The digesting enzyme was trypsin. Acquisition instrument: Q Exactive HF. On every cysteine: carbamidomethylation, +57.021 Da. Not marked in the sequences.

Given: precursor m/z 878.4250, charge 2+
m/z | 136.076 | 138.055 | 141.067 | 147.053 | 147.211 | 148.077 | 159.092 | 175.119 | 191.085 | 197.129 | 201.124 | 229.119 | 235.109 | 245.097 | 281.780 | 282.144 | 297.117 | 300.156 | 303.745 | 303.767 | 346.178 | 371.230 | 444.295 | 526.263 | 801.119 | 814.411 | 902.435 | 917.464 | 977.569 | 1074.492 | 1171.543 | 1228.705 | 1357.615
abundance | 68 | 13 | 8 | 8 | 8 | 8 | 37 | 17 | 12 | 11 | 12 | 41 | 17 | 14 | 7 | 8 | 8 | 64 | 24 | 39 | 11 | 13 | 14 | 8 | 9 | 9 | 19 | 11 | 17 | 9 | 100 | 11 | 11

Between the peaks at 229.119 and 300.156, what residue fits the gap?
Here the gap is 71.037, a match for alanine (A) with its residue mass of 71.037.

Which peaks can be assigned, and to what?
136.076 immonium Y, 159.092 immonium W, 175.119 y1, 201.124 a2, 229.119 b2, 282.144 b3-H2O, 300.156 b3, 902.435 y7, 1074.492 y9, 1171.543 y10, 1357.615 y11

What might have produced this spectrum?
LDAVWPGDTSYTQFR (firm)

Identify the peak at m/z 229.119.
That's b2 at m/z 229.119, in other words the first 2 residues (LD), charge 1+.

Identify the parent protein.
Protein 4.2 (EPB42, F6ZDW1), residues 651 to 665.

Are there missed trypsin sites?
No site was missed.